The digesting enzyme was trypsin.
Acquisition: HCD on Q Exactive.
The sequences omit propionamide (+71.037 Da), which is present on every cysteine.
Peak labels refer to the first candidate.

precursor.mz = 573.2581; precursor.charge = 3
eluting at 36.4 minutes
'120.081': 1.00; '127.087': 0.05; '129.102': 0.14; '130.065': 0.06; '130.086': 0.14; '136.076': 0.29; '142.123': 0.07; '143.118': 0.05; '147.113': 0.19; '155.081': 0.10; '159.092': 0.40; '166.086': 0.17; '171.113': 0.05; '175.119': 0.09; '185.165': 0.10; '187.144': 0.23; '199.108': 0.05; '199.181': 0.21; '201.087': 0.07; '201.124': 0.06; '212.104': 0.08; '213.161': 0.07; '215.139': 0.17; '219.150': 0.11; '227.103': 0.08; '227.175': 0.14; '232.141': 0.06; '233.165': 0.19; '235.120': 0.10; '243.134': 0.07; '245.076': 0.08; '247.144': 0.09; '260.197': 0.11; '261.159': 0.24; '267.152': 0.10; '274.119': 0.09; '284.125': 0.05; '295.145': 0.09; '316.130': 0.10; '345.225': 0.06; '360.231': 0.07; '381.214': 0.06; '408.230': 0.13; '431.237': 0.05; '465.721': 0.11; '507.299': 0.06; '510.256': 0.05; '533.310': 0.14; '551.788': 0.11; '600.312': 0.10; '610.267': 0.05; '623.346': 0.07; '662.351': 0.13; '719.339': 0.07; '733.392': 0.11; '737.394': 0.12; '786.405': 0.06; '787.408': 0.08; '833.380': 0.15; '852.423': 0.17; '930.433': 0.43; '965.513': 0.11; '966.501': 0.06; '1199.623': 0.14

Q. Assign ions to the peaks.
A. 147.113 [y1]; 260.197 [y2]; 533.310 [y4]; 662.351 [y5]; 733.392 [y6]; 295.145 [b2]; 610.267 [b4]; 129.102 [y1-H2O]; 130.086 [y1-NH3]; 120.081 [imm(F)]; 159.092 [imm(W)]

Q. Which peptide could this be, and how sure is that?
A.
#1 FFWEMDEAESWIK (very high)

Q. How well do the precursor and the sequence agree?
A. theoretical_mz=573.2571; error=+1.8 ppm.

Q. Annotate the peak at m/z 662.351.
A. Assignment for m/z 662.351: y5, i.e. the last 5 residues (ESWIK), charge 1+.